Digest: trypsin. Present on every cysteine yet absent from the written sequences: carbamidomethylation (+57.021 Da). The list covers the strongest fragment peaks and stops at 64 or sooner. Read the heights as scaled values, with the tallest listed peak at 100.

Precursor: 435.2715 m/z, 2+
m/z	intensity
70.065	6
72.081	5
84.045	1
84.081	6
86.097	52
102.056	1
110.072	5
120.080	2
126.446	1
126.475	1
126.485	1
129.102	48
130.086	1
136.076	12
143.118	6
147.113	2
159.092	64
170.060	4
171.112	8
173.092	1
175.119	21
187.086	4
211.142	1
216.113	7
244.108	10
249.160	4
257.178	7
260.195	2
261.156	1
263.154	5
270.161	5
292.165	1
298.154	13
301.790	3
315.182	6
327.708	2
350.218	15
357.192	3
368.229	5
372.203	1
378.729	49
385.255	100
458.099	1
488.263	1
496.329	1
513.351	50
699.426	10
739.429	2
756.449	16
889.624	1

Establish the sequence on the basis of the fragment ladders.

Taking the precursor at m/z 435.2715 with its charge of 2+, we get a neutral mass of 868.528 Da.

y series (read from the C-terminus; start 19.018, water plus a proton):
y1 175.119: +156.101 = R
y3 385.255: +210.136 = a gap that may be L/I + P (this step gives no order)
y4 513.351: +128.096 = K
y5 699.426: +186.075 = W
y6 756.449: +57.023 = G
Last y ion to whole peptide (MH+): 113.09 = L/I

b ladder, read from the N-terminal end, beginning with a proton (1.007):
b2 171.112: +170.105 = a gap that may be A + V, or G + L/I (this step gives no order)
b3 357.192: +186.080 = W

From these steps alone: LGWK<210.136>R. L is written for L/I.

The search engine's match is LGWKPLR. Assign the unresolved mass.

210.136: PL, 210.137 by calculation
Total: 868.528 Da calculated, 868.528 Da from the precursor.

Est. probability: 99%
Ion assignments:
ion	m/z
immonium P	70.065
immonium K-NH3	84.081
immonium L/I	86.097
a2	143.118
immonium W	159.092
b2	171.112
y1	175.119
PL internal	211.142
GW-CO internal	216.113
GW internal	244.108
y4 2+	257.178
WK internal	315.182
y5 2+	350.218
b3	357.192
y3-NH3	368.229
GWK internal	372.203
y6 2+	378.729
y3	385.255
y4	513.351
y5	699.426
y6-NH3	739.429
y6	756.449